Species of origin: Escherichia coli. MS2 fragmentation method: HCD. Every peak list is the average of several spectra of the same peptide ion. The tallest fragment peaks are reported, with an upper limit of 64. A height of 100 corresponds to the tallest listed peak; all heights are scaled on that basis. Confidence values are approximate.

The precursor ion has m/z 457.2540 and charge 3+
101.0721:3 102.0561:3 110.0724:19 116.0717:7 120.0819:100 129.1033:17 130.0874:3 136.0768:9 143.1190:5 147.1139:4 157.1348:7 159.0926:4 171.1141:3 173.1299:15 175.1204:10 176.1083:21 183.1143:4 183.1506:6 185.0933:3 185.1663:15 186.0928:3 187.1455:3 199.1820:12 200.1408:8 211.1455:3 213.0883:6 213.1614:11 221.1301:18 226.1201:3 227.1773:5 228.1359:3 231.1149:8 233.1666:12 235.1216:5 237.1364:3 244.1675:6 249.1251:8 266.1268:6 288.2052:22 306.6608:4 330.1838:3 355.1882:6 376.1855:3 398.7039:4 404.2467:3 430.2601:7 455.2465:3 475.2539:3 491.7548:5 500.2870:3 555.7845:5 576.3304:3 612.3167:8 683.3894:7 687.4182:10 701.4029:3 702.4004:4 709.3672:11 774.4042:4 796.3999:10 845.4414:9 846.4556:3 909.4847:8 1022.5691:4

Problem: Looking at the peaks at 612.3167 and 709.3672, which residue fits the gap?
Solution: The peaks are 97.0505 apart, matching proline (P) with residue mass 97.0528.

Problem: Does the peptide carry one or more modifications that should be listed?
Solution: No modifications to list.

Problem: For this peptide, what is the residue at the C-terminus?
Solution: D (aspartate).

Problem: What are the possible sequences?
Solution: FTVLISPHVNKD [99%]

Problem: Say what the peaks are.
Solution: 110.0724 = immonium H | 120.0819 = immonium F | 185.0933 = internal SP | 185.1663 = internal VL-CO | 199.1820 = internal LI-CO | 213.1614 = internal VL | 221.1301 = a2 | 227.1773 = internal LI | 231.1149 = b2-H2O | 235.1216 = internal PH | 237.1364 = internal HV | 249.1251 = b2 | 306.6608 = y5++ | 330.1838 = b3-H2O | 355.1882 = y6++ | 376.1855 = y3 | 398.7039 = y7++ | 455.2465 = y8++ | 475.2539 = y4 | 576.3304 = internal PHVNK | 612.3167 = y5 | 709.3672 = y6 | 796.3999 = y7 | 909.4847 = y8 | 1022.5691 = y9

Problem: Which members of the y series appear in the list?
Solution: y3, y4, y5, y6, y7, y8 and y9.

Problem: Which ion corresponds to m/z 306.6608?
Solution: The peak at m/z 306.6608 is the ion y5++, which here means the last 5 residues (HVNKD), charge 2+.